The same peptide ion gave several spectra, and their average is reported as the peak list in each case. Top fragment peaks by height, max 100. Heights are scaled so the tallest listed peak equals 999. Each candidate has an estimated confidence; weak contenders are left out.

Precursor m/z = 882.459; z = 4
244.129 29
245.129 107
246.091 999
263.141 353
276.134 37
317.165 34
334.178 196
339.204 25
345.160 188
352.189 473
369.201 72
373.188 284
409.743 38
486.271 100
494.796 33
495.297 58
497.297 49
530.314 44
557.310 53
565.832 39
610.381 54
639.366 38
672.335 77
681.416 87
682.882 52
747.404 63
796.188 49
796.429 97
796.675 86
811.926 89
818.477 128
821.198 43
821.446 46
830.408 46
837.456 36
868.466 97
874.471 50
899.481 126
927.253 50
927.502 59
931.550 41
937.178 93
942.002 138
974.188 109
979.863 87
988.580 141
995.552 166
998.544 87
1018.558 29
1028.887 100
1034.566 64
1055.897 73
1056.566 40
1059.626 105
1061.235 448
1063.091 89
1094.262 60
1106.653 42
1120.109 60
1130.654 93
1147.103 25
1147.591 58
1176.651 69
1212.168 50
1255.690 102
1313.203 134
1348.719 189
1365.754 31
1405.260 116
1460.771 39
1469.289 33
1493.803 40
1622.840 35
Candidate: MN[Deamidated]VPFQLADSALDKLFLEESFAAGLHALKGHR, probability 85%; alternatively MNVPFQ[Deamidated]LADSALDKLFLEESFAAGLHALKGHR, probability 10%
The doubt is over which residue is modified.
Mods: deamidation on N2
Share of listed intensity explained: 56%
Taxon: Escherichia coli
Fragment ions for the first candidate:
369.201: y3
497.297: y4
610.381: y5
681.416: y6
818.477: y7
409.743: y7++
931.550: y8
988.580: y9
494.796: y9++
1059.626: y10
530.314: y10++
1130.654: y11
565.832: y11++
639.366: y12++
682.882: y13++
1493.803: y14
747.404: y14++
1622.840: y15
811.926: y15++
868.466: y16++
942.002: y17++
998.544: y18++
1120.109: y20++
1176.651: y21++
1212.168: y22++
1255.690: y23++
837.456: y23+++
1313.203: y24++
1348.719: y25++
899.481: y25+++
1405.260: y26++
937.178: y26+++
1469.289: y27++
979.863: y27+++
1028.887: y28+++
1061.235: y29+++
796.188: y29++++
1094.262: y30+++
1460.771: y27-NH3++
244.129: internal DK
245.129: internal PF
276.134: internal FQ
373.188: internal PFQ
486.271: internal PFQL
557.310: internal PFQLA
672.335: internal PFQLAD
796.429: y29++++ isotope
796.675: y29++++ 2nd isotope

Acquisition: The origin of the sample is Escherichia coli. The method of fragmentation was HCD.